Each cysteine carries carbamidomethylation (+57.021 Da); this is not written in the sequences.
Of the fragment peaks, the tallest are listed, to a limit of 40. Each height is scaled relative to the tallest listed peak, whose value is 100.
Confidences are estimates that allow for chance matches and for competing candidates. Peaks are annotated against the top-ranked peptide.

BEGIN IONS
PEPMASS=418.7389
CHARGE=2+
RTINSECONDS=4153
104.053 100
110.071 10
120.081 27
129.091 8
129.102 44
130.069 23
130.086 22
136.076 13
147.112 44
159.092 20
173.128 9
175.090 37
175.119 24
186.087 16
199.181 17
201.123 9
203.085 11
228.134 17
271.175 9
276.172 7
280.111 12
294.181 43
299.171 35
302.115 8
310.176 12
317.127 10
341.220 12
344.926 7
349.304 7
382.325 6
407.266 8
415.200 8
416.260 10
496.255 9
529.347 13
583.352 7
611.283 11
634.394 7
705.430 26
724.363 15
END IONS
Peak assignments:
147.112 → y1
294.181 → y2
407.266 → y3
634.394 → y5
705.430 → y6
203.085 → b2
317.127 → b3
129.102 → y1-H2O
130.086 → y1-NH3
276.172 → y2-H2O
175.090 → a2
186.087 → internal AN
228.134 → internal NL
299.171 → internal ANL
341.220 → internal NLI
104.053 → M immonium
120.081 → F immonium
Best hit: MANLIFK
Confidence in the match: 0.99
Alternatives: none close
Modified residues: none
Theoretical neutral mass: 835.4626 Da
Mass error: +0.8 ppm
Explained intensity: 64%
Cleavages seen: 6 of 6
From protein: Peptidase M16-like protein (Zn-dependent peptidase) (Rmet_0282, Q1LRQ8)
Observed mass: 835.463 Da

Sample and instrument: The specimen is from Cupriavidus metallidurans CH34. Sample conditions: medium: Tris-buffered mineral salt medium with sodium gluconate. Peptides were produced with trypsin as the protease. Instrument: Orbitrap Exploris 480, HCD.